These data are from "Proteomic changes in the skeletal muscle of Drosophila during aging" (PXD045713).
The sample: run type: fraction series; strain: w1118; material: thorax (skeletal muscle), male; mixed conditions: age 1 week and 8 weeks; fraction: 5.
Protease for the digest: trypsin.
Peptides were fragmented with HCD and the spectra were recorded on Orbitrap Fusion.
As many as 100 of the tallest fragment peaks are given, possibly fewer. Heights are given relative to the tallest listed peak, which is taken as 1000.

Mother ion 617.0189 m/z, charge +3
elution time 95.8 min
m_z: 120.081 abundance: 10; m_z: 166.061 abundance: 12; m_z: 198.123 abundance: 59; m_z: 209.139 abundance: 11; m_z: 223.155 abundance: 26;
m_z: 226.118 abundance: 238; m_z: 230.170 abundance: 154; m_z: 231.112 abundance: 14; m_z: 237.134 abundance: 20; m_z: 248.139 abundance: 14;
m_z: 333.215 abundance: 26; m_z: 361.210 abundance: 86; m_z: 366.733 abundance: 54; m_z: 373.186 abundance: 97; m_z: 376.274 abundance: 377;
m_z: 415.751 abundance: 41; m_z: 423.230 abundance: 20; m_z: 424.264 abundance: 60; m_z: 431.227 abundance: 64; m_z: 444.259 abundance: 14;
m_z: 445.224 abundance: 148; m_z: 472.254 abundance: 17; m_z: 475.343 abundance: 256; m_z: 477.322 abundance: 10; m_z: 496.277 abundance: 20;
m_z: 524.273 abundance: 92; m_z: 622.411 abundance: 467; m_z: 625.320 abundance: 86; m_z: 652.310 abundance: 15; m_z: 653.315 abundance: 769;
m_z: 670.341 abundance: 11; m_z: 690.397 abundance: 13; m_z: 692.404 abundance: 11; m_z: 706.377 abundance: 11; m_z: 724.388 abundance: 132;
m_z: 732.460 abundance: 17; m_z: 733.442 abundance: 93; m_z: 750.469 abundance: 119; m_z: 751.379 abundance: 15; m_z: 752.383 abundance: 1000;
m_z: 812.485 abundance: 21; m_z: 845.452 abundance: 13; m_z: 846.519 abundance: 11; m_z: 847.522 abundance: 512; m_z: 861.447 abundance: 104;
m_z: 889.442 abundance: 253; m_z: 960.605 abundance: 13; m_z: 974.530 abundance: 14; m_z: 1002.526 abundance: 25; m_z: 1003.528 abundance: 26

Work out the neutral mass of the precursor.
Multiplying (m/z − 1.00728) by 3 gives a neutral mass of 1848.035 Da.

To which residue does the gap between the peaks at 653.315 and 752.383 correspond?
The step is 99.068; valine (V) has residue mass 99.068 and matches it.

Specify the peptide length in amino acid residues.
11 residues in total.

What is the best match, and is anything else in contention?
[+229.1629]-MYEVHIPQFVK[+229.1629] 0.99

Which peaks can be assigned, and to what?
y1 376.274
y2 475.343
y3 622.411
y4 750.469
y5 847.522
y5++ 424.264
y6 960.605
b1 361.210
b2 524.273
b3 653.315
b4 752.383
b5 889.442
b5++ 445.224
b6 1002.526
y4-H2O 732.460
y4-NH3 733.442
y5-NH3++ 415.751
a1 333.215
a2 496.277
a3 625.320
a4 724.388
a5 861.447
a6 974.530
internal PQ-CO 198.123
internal VH-CO 209.139
internal PQ 226.118
internal VH 237.134
internal PQF 373.186
internal PQFV 472.254
immonium F 120.081
cleaved tag 230.170
b6 isotope 1003.528

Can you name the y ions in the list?
y1, y2, y3, y4, y5 and y6.